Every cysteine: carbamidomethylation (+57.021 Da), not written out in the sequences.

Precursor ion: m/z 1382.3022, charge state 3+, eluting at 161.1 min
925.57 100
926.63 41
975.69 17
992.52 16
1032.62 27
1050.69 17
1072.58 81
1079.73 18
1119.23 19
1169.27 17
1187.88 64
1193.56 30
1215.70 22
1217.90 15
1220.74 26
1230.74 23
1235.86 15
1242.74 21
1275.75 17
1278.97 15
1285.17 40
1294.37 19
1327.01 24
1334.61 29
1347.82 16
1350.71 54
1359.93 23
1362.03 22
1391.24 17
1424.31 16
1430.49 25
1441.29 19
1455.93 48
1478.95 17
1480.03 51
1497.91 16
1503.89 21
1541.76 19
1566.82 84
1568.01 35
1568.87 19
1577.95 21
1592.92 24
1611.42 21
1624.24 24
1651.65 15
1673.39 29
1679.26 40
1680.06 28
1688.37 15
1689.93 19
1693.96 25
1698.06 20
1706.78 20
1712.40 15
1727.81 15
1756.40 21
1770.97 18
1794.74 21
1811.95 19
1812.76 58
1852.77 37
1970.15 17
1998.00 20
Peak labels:
925.57 → y9
1072.58 → y10 +F
1187.88 → y11 +D
1350.71 → y12 +Y
1566.82 → y14 +SE
1334.61 → y23^2+
1812.76 → y31^2+
1706.78 → b14
1852.77 → b31^2+
1032.62 → y18^2+ or b17-H2O^2+
1480.03 → b24^2+ or y13
926.63 → y9 M+1
1568.01 → y14 M+1
Peptide: CDM[+15.9949]VDDEELLELVEM[+15.9949]EVRDLLSEYDFPGDDVPVVK
Conf.: 90%
Modifications: oxidation on M3 and oxidation on M15 | Formula: C178H278N40O67S3 | Theoretical neutral mass: 4143.8738 Da | Bonds covered: 9 of 34 | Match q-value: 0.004 | Species: Bacillus subtilis | Precursor neutral mass: 4143.885 Da

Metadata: Origin (species): Bacillus subtilis subsp. subtilis str. 168. Conditions of this sample: strain: 168 trp+; material: cells; extract: Lys-C digest; method: LTQ Orbitrap Elite, CID. Fragmentation | CID. Fragment tolerance: 0.5 m/z.